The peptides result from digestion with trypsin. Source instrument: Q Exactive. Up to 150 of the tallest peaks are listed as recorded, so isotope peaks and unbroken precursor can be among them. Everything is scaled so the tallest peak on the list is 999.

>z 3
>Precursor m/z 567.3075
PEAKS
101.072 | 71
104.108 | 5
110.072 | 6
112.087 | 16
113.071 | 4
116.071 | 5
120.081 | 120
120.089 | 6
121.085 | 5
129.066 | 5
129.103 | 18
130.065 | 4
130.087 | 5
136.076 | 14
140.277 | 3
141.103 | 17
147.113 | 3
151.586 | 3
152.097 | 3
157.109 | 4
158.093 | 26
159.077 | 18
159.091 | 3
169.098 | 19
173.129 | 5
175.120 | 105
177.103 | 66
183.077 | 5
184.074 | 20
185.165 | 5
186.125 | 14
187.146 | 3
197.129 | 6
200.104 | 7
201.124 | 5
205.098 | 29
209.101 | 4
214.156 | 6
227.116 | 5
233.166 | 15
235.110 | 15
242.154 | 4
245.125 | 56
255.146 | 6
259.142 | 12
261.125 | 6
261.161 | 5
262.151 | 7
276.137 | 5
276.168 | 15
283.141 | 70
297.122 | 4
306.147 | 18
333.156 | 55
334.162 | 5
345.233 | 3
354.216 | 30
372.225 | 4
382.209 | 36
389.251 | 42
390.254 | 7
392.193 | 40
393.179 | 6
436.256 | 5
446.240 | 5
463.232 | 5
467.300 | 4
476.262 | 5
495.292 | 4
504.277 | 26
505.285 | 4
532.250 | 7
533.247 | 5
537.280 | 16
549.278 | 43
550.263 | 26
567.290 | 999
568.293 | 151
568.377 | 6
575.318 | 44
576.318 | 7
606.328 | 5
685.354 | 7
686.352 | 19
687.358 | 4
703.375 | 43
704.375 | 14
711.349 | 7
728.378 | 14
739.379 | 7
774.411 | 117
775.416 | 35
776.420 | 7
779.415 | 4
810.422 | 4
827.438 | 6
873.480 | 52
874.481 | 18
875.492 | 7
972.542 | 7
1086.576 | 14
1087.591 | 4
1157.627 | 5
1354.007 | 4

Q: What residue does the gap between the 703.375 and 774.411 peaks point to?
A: The gap amounts to 71.036; the matching residue is alanine (A) at residue mass 71.037.

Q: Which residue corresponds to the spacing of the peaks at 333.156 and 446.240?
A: A difference of 113.084 is observed; it matches leucine or isoleucine (L/I), residue mass 113.084.

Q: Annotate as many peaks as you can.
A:
mz,ion
101.072,immonium Q
112.087,immonium R-NH3
120.081,immonium F
121.085,immonium F iso1
141.103,internal PA-CO
157.109,y1-H2O
158.093,y1-NH3
169.098,internal PA
175.120,y1
177.103,a2
186.125,y3-H2O 2+
200.104,internal AQ
205.098,b2
259.142,y2-NH3
276.137,internal FQ
276.168,y2
283.141,internal PAN
333.156,b3
334.162,b3 iso1
372.225,y3-NH3
382.209,internal PANV
389.251,y3
390.254,y3 iso1
446.240,b4
504.277,y4
505.285,y4 iso1
575.318,y5
576.318,y5 iso1
685.354,y6-H2O
686.352,y6-NH3
687.358,y6-NH3 iso1
703.375,y6
704.375,y6 iso1
711.349,b7-NH3
728.378,b7
774.411,y7
775.416,y7 iso1
776.420,y7 iso2
810.422,b8-NH3
827.438,b8
873.480,y8
874.481,y8 iso1
875.492,y8 iso2
972.542,y9
1086.576,y10
1157.627,y11

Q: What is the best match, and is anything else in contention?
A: {"GFQLPANVVAQADLTR": 0.99}

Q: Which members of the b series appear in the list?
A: b2, b3, b4, b7 and b8.

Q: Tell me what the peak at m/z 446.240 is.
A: m/z 446.240 is identified as b4, representing the first 4 residues (GFQL), charge 1+.